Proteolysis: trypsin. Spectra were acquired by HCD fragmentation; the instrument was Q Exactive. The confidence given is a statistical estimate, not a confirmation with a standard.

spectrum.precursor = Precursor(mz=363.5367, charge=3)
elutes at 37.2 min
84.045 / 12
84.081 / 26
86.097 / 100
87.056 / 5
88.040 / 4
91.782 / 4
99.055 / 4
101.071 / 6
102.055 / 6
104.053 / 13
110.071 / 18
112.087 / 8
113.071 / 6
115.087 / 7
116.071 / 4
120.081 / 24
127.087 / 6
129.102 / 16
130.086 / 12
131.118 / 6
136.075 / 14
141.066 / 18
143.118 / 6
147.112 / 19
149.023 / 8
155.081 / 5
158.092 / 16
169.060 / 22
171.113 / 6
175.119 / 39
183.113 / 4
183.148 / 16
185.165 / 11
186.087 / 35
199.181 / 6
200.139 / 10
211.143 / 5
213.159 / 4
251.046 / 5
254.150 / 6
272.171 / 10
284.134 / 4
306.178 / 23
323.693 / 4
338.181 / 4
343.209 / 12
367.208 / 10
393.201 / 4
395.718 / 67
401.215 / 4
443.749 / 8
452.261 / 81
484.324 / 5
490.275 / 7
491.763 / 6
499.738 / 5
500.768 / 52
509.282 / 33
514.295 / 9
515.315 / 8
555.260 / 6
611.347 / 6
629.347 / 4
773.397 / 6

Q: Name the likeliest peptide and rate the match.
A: ANLGSRFPAR - secure

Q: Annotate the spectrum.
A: 86.097 imm L/I; 452.261 y8 2+; 395.718 y7 2+; 500.768 y9-NH3 2+; 175.119 y1; 186.087 b2; 509.282 y9 2+; 120.081 imm F; 169.060 b2-NH3; 158.092 a2; 343.209 y3; 367.208 y6 2+; 443.749 y8-NH3 2+; 112.087 imm R-NH3; 490.275 y4; 773.397 y7-NH3; 171.113 internal LG; 143.118 internal LG-CO; 87.056 imm N; 338.181 b4-H2O; 323.693 y5 2+; 629.347 y5-NH3

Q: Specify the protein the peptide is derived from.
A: Heparin binding growth factor (Hdgf, A0AA74KSY4), residues 65 to 74.

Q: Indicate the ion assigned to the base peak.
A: That peak, m/z 86.097, is imm L/I: the immonium ion of leucine or isoleucine.

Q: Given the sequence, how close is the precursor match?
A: That is an error of -0.4 ppm, since the calculated m/z is 363.5368.

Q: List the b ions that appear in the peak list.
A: b2.